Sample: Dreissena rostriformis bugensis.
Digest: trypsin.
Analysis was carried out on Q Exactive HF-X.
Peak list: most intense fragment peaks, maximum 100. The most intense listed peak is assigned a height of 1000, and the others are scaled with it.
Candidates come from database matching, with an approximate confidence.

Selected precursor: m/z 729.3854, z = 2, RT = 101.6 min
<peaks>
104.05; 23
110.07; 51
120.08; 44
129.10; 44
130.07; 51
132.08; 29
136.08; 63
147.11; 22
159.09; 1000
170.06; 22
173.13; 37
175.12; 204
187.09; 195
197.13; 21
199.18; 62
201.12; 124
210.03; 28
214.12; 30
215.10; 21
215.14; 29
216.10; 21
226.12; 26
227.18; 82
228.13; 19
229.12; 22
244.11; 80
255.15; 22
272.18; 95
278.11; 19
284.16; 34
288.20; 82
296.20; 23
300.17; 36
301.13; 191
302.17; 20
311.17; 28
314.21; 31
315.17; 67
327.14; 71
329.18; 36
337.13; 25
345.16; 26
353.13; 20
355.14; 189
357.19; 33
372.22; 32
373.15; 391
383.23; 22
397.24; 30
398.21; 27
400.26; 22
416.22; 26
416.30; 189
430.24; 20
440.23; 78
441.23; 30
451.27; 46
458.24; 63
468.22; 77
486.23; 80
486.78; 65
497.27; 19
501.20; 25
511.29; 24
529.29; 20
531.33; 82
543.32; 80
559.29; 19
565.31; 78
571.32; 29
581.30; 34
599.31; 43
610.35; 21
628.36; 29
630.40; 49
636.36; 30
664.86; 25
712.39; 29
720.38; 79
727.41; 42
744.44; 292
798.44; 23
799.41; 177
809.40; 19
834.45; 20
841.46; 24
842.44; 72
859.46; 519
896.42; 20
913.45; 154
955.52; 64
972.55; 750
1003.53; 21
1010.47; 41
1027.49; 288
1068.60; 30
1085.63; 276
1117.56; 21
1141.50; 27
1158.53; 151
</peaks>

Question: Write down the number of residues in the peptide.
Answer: The peptide has 12 residues.

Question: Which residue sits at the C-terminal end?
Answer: Residue: arginine (R).

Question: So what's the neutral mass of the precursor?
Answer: (m/z − 1.00728) × 2 = 1456.756 Da.

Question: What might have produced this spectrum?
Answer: EGWILDNVDKIR
Confidence in the match: high

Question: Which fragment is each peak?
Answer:
159.09: W immonium
175.12: y1
199.18: IL-CO internal
201.12: LD-CO internal
214.12: NV internal
215.10: VD internal
227.18: IL internal
229.12: LD internal
244.11: GW internal
272.18: WI-CO internal
288.20: y2
300.17: WI internal
345.16: a3
355.14: b3-H2O
357.19: GWI internal
373.15: b3
416.30: y3
430.24: y7^2
458.24: a4
468.22: b4-H2O
486.23: b4
486.78: y8^2
531.33: y4
543.32: y9^2
630.40: y5
636.36: y10^2
664.86: y11^2
720.38: p-H2O^2
727.41: y6-NH3
744.44: y6
841.46: y7-H2O
842.44: y7-NH3
859.46: y7
955.52: y8-NH3
972.55: y8
1068.60: y9-NH3
1085.63: y9

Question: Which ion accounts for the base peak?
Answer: Peak m/z 159.09 -> W immonium: the immonium ion of tryptophan.

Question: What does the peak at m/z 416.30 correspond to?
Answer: What appears at m/z 416.30 is y3, namely the last 3 residues (KIR), charge 1+.